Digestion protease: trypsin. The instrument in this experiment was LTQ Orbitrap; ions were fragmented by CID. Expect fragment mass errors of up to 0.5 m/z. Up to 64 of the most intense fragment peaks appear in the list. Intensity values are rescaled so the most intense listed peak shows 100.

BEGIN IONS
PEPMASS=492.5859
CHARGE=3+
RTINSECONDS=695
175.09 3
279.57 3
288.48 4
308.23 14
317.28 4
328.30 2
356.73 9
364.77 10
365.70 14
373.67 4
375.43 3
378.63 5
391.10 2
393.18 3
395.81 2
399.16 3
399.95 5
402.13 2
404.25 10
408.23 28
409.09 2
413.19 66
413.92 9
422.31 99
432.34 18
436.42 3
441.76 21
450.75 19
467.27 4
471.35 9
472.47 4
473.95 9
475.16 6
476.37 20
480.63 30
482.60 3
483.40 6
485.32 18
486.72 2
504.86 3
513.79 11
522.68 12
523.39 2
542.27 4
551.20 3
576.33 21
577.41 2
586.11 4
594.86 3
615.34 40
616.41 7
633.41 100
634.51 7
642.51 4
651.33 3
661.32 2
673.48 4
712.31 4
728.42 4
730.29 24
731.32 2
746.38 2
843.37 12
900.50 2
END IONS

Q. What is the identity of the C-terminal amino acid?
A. It is arginine (R).

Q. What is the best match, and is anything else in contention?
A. {"FWTTPLHSISMR": 0.90}

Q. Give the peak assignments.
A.
175.09  y1
393.18  y3
730.29  y6
365.70  y6²⁺
843.37  y7
422.31  y7²⁺
633.41  b5
746.38  b6
373.67  b6²⁺
542.27  b9²⁺
651.33  b11²⁺
356.73  y6-H2O²⁺
413.19  y7-H2O²⁺
615.34  b5-H2O
364.77  b6-H2O²⁺
616.41  b5-H2O 13C
634.51  b5 13C
731.32  y6 13C